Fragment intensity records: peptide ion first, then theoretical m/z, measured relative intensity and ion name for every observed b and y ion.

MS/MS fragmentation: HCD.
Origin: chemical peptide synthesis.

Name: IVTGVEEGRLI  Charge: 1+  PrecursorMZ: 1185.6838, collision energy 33
213.160;8 [b2]  245.186;4 [y2]  314.207;4 [b3]
371.229;17 [b4]  401.287;4 [y3]  458.309;56 [y4]
470.297;14 [b5]  587.351;43 [y5]  599.340;7 [b6]
716.394;5 [y6]  728.383;5 [b7]  872.484;10 [y8]
941.505;47 [b9]  1054.589;15 [b10]  1072.600;100 [y10]

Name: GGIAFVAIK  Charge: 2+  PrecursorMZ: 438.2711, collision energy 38
115.050;3 [b2]  147.113;81 [y1]  228.134;40 [b3]
260.197;61 [y2]  299.171;11 [b4]  331.234;100 [y3]
430.302;42 [y4]  446.240;36 [b5]  577.371;23 [y5]
616.345;8 [b7]  648.408;7 [y6]

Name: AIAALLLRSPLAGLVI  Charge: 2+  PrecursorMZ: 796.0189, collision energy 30
185.128;26 [b2]  231.170;59 [y2]  256.166;33 [b3]
327.203;52 [b4]  440.287;35 [b5]  503.824;12 [b10++]
553.371;38 [b6]  560.366;13 [b11++]  595.885;12 [b12++]
624.395;68 [b13++]  666.455;9 [b7]  680.937;9 [b14++]
822.556;33 [b8]  909.588;35 [b9]  925.583;14 [y9]
1006.641;9 [b10]  1038.667;21 [y10]  1119.725;22 [b11]
1151.751;19 [y11]  1190.762;36 [b12]  1247.783;100 [b13]
1360.867;58 [b14]

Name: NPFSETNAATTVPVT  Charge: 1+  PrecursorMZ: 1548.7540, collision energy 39
212.103;44 [b2]  359.171;100 [b3]  446.203;41 [b4]
676.294;37 [b6]  790.337;19 [b7]

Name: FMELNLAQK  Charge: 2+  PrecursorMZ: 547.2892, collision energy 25
147.113;5 [y1]  275.171;5 [y2]  279.116;31 [b2]
343.713;1 [y6++]  346.208;8 [y3]  408.159;13 [b3]
408.235;1 [y7++]  459.293;5 [y4]  473.755;8 [y8++]
521.243;2 [b4]  573.336;16 [y5]  635.286;1 [b5]
686.420;28 [y6]  748.370;1 [b6]  815.462;100 [y7]
819.407;1 [b7]  946.503;17 [y8]

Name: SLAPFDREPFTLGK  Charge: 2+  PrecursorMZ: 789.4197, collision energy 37
147.113;29 [y1]  201.123;100 [b2]  204.134;81 [y2]
272.160;12 [b3]  317.218;25 [y3]  418.266;13 [y4]
580.790;2 [b10++]  631.309;3 [b6]  631.314;3 [b11++]
653.843;28 [y11++]  662.387;11 [y6]  689.362;12 [y12++]
787.410;6 [b7]  916.452;11 [b8]  947.531;13 [y8]
1013.505;1 [b9]  1062.558;8 [y9]  1160.573;15 [b10]
1209.626;10 [y10]  1261.621;10 [b11]  1306.679;51 [y11]
1374.705;5 [b12]  1377.716;12 [y12]  1431.727;5 [b13]

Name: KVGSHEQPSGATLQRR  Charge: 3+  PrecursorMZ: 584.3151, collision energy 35
175.119;7 [y1]  383.696;3 [b7++]  493.281;18 [y9++]
557.310;15 [y10++]  621.831;20 [y11++]  690.361;17 [y12++]
733.877;12 [y13++]  762.387;100 [y14++]  788.913;4 [b15++]
811.922;56 [y15++]  985.554;4 [y9]

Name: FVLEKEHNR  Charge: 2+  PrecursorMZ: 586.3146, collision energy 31
175.119;9 [y1]  247.144;65 [b2]  289.162;11 [y2]
342.183;15 [y5++]  360.228;11 [b3]  406.704;16 [y6++]
426.221;27 [y3]  463.246;100 [y7++]  489.271;6 [b4]
512.780;30 [y8++]  555.263;45 [y4]  683.358;57 [y5]
746.408;6 [b6]  812.401;57 [y6]  925.485;94 [y7]
1024.553;3 [y8]

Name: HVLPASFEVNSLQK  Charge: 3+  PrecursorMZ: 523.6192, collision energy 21
147.113;19 [y1]  224.139;7 [b4++]  237.135;7 [b2]
259.658;2 [b5++]  275.171;10 [y2]  295.169;3 [y5++]
303.174;9 [b6++]  344.703;19 [y6++]  350.219;21 [b3]
376.708;14 [b7++]  388.255;6 [y3]  409.224;9 [y7++]
441.229;42 [b8++]  447.271;1 [b4]  475.287;22 [y4]
482.759;40 [y8++]  490.764;15 [b9++]  518.309;44 [b5]
526.275;7 [y9++]  547.785;1 [b10++]  589.330;92 [y5]
591.301;12 [b11++]  605.341;82 [b6]  610.320;1 [y11++]
647.843;1 [b12++]  666.862;1 [y12++]  688.399;100 [y6]
711.872;2 [b13++]  752.409;37 [b7]  817.441;63 [y7]
881.452;39 [b8]  964.510;10 [y8]  980.520;3 [b9]
1051.542;2 [y9]  1094.563;1 [b10]  1122.579;1 [y10]
1181.595;1 [b11]  1294.679;1 [b12]